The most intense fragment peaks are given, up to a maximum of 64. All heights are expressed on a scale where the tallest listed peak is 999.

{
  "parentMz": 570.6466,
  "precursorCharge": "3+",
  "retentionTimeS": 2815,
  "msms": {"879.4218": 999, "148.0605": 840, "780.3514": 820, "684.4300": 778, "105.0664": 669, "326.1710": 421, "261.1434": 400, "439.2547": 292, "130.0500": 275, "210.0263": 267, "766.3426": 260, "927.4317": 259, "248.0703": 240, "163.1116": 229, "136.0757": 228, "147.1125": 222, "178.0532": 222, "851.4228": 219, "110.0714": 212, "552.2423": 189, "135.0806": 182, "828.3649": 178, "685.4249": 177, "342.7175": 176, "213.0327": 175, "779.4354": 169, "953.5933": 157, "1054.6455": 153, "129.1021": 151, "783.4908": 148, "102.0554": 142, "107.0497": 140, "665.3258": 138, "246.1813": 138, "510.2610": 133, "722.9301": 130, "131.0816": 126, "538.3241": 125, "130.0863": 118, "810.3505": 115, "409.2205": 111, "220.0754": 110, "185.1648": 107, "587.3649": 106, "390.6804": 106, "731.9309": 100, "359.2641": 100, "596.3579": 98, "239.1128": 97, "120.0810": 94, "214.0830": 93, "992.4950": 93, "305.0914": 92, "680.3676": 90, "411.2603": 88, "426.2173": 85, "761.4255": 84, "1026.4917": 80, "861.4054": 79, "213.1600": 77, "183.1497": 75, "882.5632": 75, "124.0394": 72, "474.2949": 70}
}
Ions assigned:
110.0714,H immonium
129.1021,y1-H2O
130.0863,y1-NH3
147.1125,y1
220.0754,a2
246.1813,y2
248.0703,b2
305.0914,b3
326.1710,int PLD
342.7175,y6++
359.2641,y3
409.2205,int GITH
439.2547,int PLDL
474.2949,y4
538.3241,int PLDLV
587.3649,y5
596.3579,y11++
684.4300,y6
722.9301,y14-H2O++
731.9309,y14++
783.4908,y7
810.3505,b8-H2O
828.3649,b8
882.5632,y8
927.4317,b9
953.5933,y9
1026.4917,b10
1054.6455,y10
Putative peptide: SC(cam)GITHTAVVPLDLVK - 50%; else SC(cam)GLTHTAVVPLDLVK - 50%
I/L variants: identical fragment masses.

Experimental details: The proteins were cleaved with trypsin. Fragment spectra were generated by HCD and measured on Q Exactive.